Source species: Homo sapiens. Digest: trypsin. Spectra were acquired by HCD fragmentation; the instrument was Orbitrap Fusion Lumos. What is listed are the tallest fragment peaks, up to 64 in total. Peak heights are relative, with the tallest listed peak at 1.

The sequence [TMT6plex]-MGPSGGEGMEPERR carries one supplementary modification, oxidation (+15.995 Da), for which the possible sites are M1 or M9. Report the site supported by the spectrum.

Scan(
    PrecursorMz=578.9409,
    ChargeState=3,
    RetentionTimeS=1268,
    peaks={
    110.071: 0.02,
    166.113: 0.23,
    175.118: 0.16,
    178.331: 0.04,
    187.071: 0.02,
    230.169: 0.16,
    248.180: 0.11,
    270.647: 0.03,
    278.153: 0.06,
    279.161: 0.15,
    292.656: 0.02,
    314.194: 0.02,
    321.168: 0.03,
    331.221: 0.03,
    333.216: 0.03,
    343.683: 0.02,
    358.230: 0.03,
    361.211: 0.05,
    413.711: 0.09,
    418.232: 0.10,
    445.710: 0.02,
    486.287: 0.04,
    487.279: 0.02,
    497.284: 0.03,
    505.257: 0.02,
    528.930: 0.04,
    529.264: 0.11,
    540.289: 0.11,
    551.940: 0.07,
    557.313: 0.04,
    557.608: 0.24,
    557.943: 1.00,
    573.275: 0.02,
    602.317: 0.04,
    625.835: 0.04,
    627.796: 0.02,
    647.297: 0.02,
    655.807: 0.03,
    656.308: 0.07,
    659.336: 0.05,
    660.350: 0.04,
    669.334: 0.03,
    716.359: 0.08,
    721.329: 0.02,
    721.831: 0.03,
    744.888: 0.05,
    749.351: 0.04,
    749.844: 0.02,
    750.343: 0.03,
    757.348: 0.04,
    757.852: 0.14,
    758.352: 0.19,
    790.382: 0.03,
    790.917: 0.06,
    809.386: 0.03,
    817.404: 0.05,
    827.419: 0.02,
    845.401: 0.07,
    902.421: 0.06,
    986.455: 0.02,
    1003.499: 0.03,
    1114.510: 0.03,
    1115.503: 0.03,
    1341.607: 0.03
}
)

M9 bears the modification, and the peptide is [TMT6plex]-MGPSGGEGM[Oxidation]EPERR. What is seen for b2 at 418.232, b6 at 716.359 and b7 at 845.401 fits M9 and does not fit M1.

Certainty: very strong
Peak labels: {"y1": 175.118, "y2": 331.221, "y2²⁺": 166.113, "y4": 557.313, "y4²⁺": 279.161, "y5²⁺": 343.683, "y7²⁺": 445.710, "b1": 361.211, "b2": 418.232, "b4": 602.317, "b5": 659.336, "b6": 716.359, "b7": 845.401, "b8": 902.421, "y2-NH3": 314.194, "y4-NH3": 540.289, "y4-NH3²⁺": 270.647, "y5-NH3": 669.334, "y7-CH4SO²⁺": 413.711, "a1": 333.216, "a7": 817.404, "precursor-CH4SO³⁺": 557.608, "cleaved tag": 230.169}